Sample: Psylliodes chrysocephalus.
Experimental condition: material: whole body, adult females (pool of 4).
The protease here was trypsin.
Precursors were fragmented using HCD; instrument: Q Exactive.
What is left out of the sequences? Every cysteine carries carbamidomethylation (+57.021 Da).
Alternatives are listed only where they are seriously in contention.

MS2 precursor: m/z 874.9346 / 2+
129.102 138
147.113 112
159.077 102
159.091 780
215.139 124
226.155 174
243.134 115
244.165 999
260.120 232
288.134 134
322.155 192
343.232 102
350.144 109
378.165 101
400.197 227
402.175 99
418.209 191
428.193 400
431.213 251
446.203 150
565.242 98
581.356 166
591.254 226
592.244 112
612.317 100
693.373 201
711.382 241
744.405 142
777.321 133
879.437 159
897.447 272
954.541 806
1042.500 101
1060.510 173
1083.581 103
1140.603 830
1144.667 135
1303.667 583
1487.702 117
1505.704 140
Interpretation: TGTWYGEPIYHTVPK
Confidence in the match: 99%
Modified residues: none
Chemical formula: C83H117N19O23
Calculated monoisotopic mass: 1747.8570 Da
Intensity explained: 73%
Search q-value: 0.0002
Species: Psylliodes chrysocephalus
Observed mass: 1747.855 Da
Residues whose order the peaks leave open: T1-G2, P8-I9, Y10-T12
Identified fragments: y1 at 147.113 | y2 at 244.165 | y3 at 343.232 | y6 at 744.405 | y8 at 954.541 | y9 at 1083.581 | y10 at 1140.603 | y11 at 1303.667 | b2 at 159.077 | b3 at 260.120 | b4 at 446.203 | b13 at 1505.704 | y1-H2O at 129.102 | y2-H2O at 226.155 | b4-H2O at 428.193 | b5-H2O at 591.254 | b7-H2O at 777.321 | b13-H2O at 1487.702 | a4 at 418.209 | int. TW at 288.134 | int. YHT at 402.175 | int. PIYHT at 612.317 | int. PIYHTV at 711.382 | Imm-W at 159.091